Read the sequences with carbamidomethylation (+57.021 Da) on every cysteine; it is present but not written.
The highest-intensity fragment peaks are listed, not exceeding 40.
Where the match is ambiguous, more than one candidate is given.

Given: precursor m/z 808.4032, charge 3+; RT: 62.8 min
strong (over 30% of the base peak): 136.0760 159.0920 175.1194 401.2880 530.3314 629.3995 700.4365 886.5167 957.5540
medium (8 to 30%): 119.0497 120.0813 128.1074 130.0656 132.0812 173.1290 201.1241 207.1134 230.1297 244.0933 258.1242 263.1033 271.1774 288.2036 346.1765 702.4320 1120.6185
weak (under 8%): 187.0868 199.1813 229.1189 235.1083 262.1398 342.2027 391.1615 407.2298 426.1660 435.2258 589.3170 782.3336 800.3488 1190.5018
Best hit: VTYASDYFDQLYAWAVELIR
Certainty: 99%
Lower-ranked matches: none
PTMs: none; Matched intensity: 91%; Protein: Glutamine--tRNA ligase (QARS1, P47897); Protein positions: 332-351; Organism: Homo sapiens; Measured neutral mass: 2422.188 Da
Peak labels: {"175.1194": "y1", "288.2036": "y2", "401.2880": "y3", "530.3314": "y4", "629.3995": "y5", "700.4365": "y6", "886.5167": "y7", "957.5540": "y8", "1120.6185": "y9", "201.1241": "b2", "435.2258": "b4", "800.3488": "b7", "1190.5018": "b10", "271.1774": "y2-NH3", "346.1765": "b3-H2O", "782.3336": "b7-H2O", "173.1290": "a2", "407.2298": "a4", "207.1134": "YA-CO internal", "229.1189": "VE internal", "230.1297": "AW-CO internal", "235.1083": "YA internal", "244.0933": "DQ internal", "258.1242": "AW internal", "263.1033": "FD internal", "342.2027": "VEL internal", "391.1615": "FDQ internal", "426.1660": "DYF internal", "120.0813": "imm(F)", "136.0760": "imm(Y)", "159.0920": "imm(W)"}

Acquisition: The material is from Homo sapiens. The proteins had been digested by trypsin. Fragmentation method: HCD.